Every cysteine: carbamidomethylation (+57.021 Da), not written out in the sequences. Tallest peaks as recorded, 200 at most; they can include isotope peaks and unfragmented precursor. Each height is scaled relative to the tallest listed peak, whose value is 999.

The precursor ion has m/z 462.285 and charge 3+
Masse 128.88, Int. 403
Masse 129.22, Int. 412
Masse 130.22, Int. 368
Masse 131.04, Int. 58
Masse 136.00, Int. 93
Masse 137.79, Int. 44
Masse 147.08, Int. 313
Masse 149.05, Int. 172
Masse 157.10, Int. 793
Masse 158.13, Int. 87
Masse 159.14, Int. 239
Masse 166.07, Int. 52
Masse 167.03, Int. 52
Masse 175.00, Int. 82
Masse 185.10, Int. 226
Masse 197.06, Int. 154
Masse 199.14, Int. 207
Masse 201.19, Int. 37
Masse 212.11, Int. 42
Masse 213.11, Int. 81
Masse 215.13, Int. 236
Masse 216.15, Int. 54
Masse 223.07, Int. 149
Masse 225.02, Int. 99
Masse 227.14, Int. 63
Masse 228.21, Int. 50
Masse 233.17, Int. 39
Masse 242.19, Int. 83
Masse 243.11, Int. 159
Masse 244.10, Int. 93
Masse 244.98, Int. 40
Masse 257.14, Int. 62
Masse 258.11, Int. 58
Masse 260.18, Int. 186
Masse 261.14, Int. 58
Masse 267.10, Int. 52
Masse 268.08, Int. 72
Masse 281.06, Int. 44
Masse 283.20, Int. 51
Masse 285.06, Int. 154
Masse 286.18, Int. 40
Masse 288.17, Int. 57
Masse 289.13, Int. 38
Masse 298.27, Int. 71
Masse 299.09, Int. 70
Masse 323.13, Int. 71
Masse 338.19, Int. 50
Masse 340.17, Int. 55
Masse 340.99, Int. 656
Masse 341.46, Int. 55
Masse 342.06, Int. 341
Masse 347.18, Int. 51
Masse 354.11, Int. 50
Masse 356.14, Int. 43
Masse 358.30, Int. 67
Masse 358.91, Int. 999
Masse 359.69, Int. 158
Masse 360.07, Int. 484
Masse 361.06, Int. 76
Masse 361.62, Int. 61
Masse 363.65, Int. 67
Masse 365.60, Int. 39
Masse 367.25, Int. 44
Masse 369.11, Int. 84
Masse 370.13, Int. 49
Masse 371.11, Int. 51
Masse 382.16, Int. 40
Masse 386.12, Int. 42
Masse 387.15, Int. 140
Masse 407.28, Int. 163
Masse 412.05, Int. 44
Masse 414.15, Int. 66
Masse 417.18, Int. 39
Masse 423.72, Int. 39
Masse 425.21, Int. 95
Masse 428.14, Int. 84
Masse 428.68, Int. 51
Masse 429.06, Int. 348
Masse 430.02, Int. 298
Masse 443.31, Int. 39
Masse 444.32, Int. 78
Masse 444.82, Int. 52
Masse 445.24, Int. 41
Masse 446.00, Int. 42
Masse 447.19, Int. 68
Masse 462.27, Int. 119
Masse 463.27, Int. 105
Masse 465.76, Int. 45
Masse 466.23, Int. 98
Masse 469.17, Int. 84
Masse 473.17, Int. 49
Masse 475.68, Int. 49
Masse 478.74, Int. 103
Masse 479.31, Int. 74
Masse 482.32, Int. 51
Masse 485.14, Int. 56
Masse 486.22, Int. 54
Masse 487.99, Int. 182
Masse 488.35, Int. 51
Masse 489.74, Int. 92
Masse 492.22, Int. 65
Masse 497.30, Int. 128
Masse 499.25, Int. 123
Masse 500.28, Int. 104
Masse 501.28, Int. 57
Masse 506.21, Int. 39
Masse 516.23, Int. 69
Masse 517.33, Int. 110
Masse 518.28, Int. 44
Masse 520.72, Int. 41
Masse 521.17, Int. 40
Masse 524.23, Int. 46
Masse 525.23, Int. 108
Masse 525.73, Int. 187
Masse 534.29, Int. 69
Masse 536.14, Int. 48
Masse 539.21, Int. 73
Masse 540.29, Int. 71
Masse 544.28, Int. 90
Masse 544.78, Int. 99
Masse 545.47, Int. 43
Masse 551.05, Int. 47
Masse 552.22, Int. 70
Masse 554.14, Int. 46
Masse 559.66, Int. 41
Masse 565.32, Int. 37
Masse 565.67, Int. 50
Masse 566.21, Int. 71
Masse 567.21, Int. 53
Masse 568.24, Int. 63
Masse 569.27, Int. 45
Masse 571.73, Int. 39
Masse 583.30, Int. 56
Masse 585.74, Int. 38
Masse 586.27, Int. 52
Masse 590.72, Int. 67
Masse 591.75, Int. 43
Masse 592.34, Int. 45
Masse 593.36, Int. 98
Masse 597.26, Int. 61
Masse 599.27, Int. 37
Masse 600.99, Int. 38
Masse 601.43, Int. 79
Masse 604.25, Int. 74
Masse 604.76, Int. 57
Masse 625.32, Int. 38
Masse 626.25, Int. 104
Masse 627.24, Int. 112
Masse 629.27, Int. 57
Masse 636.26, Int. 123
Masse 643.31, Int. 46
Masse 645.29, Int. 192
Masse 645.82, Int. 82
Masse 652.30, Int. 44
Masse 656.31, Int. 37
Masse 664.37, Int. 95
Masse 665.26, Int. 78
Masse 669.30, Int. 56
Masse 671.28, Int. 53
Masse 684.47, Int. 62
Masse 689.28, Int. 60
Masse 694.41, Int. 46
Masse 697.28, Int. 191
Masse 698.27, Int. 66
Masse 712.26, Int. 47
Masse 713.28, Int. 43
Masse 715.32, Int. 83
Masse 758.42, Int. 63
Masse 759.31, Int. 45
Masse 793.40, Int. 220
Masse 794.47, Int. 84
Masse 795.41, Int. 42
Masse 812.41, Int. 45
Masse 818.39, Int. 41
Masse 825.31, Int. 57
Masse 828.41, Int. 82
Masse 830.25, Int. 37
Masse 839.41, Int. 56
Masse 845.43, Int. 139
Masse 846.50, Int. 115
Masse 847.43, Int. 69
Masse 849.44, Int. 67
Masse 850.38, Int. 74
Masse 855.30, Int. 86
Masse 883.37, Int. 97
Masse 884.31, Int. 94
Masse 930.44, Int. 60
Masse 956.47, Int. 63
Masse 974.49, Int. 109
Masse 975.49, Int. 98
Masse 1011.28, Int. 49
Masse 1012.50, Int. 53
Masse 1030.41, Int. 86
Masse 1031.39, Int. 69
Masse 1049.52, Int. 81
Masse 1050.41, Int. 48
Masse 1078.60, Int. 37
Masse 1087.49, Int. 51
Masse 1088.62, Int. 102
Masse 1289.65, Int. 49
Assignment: LALLESLKQELK
Estimated confidence: high, 99%
Alternative assignments: none found
Molecular formula: C63H113N15O19
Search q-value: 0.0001
Protein: Capsular polysaccharide biosynthesis protein-like (Tery_3136, Q10ZQ8)
Location: 173-184
Species: Trichodesmium erythraeum
Observed mass: 1383.833 Da
Residues the ladder does not order: Q9-E10
Annotated peaks: [(129.22, "y1-H2O"), (147.08, "y1"), (157.10, "a2"), (185.10, "b2"), (242.19, "y2-H2O"), (243.11, "y2-NH3"), (260.18, "y2"), (298.27, "b3"), (487.99, "y8++"), (499.25, "y4-H2O or b9++"), (517.33, "y4"), (518.28, "y4 13C"), (544.78, "y9++"), (636.26, "y11++"), (645.29, "y5"), (758.42, "y6"), (845.43, "y7"), (974.49, "y8")]

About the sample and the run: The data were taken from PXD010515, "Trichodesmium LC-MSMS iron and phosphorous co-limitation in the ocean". The sample was sourced from Trichodesmium erythraeum IMS101. Sample details: strain: IMS101. The proteins had been digested by trypsin. Analysis was carried out on Orbitrap Fusion. Fragment tolerance: 0.5 m/z.